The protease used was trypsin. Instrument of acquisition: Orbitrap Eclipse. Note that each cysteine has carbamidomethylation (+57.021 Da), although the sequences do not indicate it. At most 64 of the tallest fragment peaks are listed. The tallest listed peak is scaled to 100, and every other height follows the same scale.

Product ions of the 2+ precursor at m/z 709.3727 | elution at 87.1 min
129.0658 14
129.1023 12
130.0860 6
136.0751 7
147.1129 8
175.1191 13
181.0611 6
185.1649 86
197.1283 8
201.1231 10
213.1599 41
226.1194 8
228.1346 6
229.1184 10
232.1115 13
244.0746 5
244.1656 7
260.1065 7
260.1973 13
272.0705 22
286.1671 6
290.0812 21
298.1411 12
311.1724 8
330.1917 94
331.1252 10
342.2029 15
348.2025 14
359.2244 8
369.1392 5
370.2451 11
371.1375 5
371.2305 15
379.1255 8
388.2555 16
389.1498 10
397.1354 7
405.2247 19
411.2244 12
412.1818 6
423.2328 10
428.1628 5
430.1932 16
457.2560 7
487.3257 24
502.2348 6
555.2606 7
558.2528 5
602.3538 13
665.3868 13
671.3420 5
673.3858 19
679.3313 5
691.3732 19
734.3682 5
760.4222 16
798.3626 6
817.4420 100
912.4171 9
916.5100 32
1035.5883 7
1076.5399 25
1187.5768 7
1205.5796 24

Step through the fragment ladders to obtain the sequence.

Taking the precursor at m/z 709.3727 with its charge of 2+, we get a neutral mass of 1416.731 Da.

y ladder (C-terminus first), start = water + proton (19.018):
y1 147.1129: +128.0951 = K
y2 260.1973: +113.0844 = L/I
y3 388.2555: +128.0582 = Q
y4 487.3257: +99.0702 = V
y5 602.3538: +115.0281 = D
y6 673.3858: +71.0320 = A
y7 760.4222: +87.0364 = S
y8 817.4420: +57.0198 = G
y9 916.5100: +99.0680 = V
y10 1076.5399: +160.0299 = C(+57.02)
y11 1205.5796: +129.0397 = E
Last y ion to MH+: 212.16 = perhaps L/I + V (order unknown)

b ladder as read from the N-terminus, with a proton (1.007) as the base:
b2 213.1599: +212.1526 = perhaps L/I + V (order unknown)
b3 342.2029: +129.0430 = E
b4 502.2348: +160.0319 = C(+57.02)

Result: [212.1526]ECVGSADVQLK, incomplete where a mass is shown. Read L as L or I.

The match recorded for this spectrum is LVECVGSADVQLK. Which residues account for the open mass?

The gap of 212.1526 is LV, calculated 212.152.
Calculated mass 1416.728 Da; observed 1416.731 Da.

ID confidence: near certain
Annotation: 817.4420 [y8+]; 185.1649 [a2+]; 213.1599 [b2+]; 916.5100 [y9+]; 1076.5399 [y10+]; 1205.5796 [y11+]; 487.3257 [y4+]; 272.0705 [internal EC-H2O]; 290.0812 [internal EC]; 673.3858 [y6+]; 388.2555 [y3+]; 760.4222 [y7+]; 371.2305 [y3-NH3+]; 342.2029 [b3+]; 602.3538 [y5+]; 260.1973 [y2+]; 232.1115 [internal CV-CO]; 129.1023 [y1-H2O+]; 370.2451 [y3-H2O+]; 201.1231 [internal VE-CO]; 331.1252 [internal GSAD]; 389.1498 [internal VEC]; 229.1184 [internal VE]; 147.1129 [y1+]; 1187.5768 [y11-H2O+]; 260.1065 [internal CV]; 228.1346 [internal VQ]; 502.2348 [b4+]; 130.0860 [y1-NH3+]; 371.1375 [internal VEC-H2O]